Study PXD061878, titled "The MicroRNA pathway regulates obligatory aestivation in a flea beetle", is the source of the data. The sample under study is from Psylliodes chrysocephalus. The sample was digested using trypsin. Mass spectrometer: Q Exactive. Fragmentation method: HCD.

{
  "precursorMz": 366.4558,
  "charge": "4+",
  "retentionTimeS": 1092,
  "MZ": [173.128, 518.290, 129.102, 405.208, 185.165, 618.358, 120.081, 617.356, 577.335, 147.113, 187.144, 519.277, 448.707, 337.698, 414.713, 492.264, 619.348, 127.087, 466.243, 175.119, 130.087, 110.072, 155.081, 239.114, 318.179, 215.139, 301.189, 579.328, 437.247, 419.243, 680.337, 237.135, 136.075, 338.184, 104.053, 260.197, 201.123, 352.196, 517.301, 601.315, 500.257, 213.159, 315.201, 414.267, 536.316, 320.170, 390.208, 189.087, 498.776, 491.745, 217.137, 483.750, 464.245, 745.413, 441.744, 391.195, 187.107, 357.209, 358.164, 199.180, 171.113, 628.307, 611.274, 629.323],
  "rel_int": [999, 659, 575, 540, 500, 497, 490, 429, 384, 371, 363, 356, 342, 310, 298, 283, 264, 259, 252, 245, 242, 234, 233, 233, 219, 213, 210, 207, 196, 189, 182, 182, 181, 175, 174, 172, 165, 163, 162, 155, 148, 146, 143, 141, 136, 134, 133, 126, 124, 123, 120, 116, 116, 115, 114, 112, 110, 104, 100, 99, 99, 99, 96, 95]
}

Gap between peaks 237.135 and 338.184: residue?
The two peaks differ by 101.049; this matches threonine (T), residue mass 101.048.

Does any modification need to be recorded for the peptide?
Nope.

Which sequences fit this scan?
VHTVVVSLQHSEK
Conf.: confident, 99%
Other possibilities: none

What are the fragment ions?
imm. H = 110.072; y1-H2O = 129.102; y1-NH3 = 130.087; y1 = 147.113; b2 = 237.135; b3-H2O = 320.170; b3 = 338.184; y7++ = 414.713; b4-H2O = 419.243; b4 = 437.247; y8++ = 464.245; b5 = 536.316; y5-NH3 = 611.274; y5 = 628.307